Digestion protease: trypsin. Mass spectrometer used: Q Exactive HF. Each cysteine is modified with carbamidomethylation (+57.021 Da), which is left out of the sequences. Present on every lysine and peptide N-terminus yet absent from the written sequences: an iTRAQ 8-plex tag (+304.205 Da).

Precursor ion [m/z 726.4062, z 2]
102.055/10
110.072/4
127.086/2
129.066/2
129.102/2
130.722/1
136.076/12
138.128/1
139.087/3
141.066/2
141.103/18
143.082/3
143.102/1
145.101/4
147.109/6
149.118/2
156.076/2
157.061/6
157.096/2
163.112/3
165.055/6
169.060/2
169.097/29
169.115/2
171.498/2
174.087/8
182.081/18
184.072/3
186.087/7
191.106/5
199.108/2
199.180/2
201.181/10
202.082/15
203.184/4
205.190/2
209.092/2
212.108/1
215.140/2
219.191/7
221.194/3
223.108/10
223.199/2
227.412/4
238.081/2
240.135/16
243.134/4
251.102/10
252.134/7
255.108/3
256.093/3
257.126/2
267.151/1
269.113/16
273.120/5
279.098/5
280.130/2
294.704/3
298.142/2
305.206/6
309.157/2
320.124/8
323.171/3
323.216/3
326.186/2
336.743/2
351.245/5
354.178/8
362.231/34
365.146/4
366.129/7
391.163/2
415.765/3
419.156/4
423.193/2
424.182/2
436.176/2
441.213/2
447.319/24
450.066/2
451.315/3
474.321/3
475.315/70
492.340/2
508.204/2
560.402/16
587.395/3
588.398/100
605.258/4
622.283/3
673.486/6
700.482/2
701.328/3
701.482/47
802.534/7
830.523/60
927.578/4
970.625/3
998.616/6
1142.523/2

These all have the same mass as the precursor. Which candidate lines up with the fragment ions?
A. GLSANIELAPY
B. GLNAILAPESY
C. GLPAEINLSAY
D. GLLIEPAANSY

D, i.e. GLLIEPAANSY. b and y ions that find a matching peak: 3 for A, 4 for B, 3 for C and 10 for D.

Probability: 99%
Annotation: Imm-E at 102.055, Imm-Y at 136.076, PA-CO internal at 141.103, AA internal at 143.082, PA internal at 169.097, NS-CO internal at 174.087, y1 at 182.081, NS-H2O internal at 184.072, AN internal at 186.087, NS internal at 202.082, IE-CO internal at 215.140, PAA internal at 240.135, IE internal at 243.134, y2-H2O at 251.102, ANS-H2O internal at 255.108, y2 at 269.113, ANS internal at 273.120, PAAN internal at 354.178, b1 at 362.231, y3-H2O at 365.146, y3-NH3 at 366.129, y4-H2O at 436.176, a2 at 447.319, b2 at 475.315, y5-NH3 at 508.204, a3 at 560.402, b3 at 588.398, y6-NH3 at 605.258, y6 at 622.283, a4 at 673.486, b4 at 701.482, a5 at 802.534, b5 at 830.523, b6 at 927.578, a7 at 970.625, b7 at 998.616